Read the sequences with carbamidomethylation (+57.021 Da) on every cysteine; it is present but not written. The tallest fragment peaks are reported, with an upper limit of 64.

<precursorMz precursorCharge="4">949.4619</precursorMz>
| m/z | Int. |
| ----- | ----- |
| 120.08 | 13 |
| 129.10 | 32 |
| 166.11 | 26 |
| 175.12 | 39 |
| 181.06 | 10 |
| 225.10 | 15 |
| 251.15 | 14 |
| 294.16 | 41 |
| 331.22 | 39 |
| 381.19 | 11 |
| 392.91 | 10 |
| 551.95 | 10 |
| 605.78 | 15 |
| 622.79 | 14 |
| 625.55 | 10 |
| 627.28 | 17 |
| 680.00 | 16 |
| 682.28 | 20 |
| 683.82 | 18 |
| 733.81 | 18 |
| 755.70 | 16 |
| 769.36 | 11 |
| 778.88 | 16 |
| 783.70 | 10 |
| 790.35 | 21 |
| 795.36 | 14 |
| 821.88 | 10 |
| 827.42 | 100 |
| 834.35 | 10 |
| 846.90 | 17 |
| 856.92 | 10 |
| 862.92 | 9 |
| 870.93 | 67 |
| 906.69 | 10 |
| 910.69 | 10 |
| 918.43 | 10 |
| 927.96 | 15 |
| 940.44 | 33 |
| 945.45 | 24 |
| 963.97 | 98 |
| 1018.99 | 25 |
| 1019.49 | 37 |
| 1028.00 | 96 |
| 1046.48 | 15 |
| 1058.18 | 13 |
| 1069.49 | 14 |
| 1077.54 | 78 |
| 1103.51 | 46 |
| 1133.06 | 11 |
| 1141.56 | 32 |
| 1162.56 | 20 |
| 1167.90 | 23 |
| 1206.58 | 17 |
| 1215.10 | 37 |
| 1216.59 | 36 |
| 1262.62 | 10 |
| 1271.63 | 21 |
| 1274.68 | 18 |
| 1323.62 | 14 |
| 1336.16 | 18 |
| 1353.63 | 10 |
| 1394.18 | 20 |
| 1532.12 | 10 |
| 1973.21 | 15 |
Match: (carb)-LHSFESHKDEIFQVQWSPHNETILASSGTDRR (confidence 90%)
Molecular formula: C165H248N50O54 | Precursor neutral mass: 3793.818 Da | Order taken from the database: L1-H2, F4-D9, V14-Q15, W16-S17, H19-D30
Peak labels: 175.12 -> y1, 331.22 -> y2, 166.11 -> y2++, 778.88 -> y14++, 827.42 -> y15++, 551.95 -> y15+++, 963.97 -> y17++, 1077.54 -> y19++, 1141.56 -> y20++, 1215.10 -> y21++, 1271.63 -> y22++, 1336.16 -> y23++, 1167.90 -> y30+++, 294.16 -> b2, 381.19 -> b3, 627.28 -> b10++, 683.82 -> b11++, 1133.06 -> y20-NH3++, 1206.58 -> y21-NH3++, 129.10 -> a1, 225.10 -> internal-HS, 120.08 -> imm F

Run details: The sample is from Homo sapiens. Sample conditions: clinical group: histologically normal; time: adult; material: natural killer cells; extract: basic reversed-phase peptide fractionation; method: basic reversed-phase fractionation, LTQ Orbitrap Elite; fraction: 19. The proteins underwent trypsin digestion. Fragmentation method: HCD.